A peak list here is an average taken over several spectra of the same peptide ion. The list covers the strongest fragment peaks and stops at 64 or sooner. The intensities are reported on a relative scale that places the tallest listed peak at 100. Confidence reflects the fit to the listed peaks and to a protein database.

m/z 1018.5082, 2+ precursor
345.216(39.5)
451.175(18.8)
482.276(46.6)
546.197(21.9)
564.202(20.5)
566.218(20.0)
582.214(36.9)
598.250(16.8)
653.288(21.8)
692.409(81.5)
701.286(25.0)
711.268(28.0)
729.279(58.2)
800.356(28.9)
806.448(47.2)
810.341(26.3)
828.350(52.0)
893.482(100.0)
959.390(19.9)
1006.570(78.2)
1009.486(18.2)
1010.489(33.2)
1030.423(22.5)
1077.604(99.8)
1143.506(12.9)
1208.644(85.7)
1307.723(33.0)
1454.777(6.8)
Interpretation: YGMTEFVMALSNPLHGIR (99%)
PTMs: none
Calculated monoisotopic mass: 2035.0019 Da
Bond coverage: 10 of 17
Order taken from the database: Y1-E5, P13-L14, G16-R18
Peak assignments: 345.216 is y3 | 482.276 is y4 | 564.202 is b5-H2O | 582.214 is b5 | 692.409 is y6 | 701.286 is a6 | 711.268 is b6-H2O | 729.279 is b6 | 800.356 is a7 | 806.448 is y7 | 810.341 is b7-H2O | 828.350 is b7 | 893.482 is y8 | 959.390 is b8 | 1006.570 is y9 | 1009.486 is parent-H2O++ | 1030.423 is b9 | 1077.604 is y10 | 1143.506 is b10 | 1208.644 is y11 | 1307.723 is y12 | 1454.777 is y13

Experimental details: Derived from Zea mays. The spectra were recorded with CID fragmentation.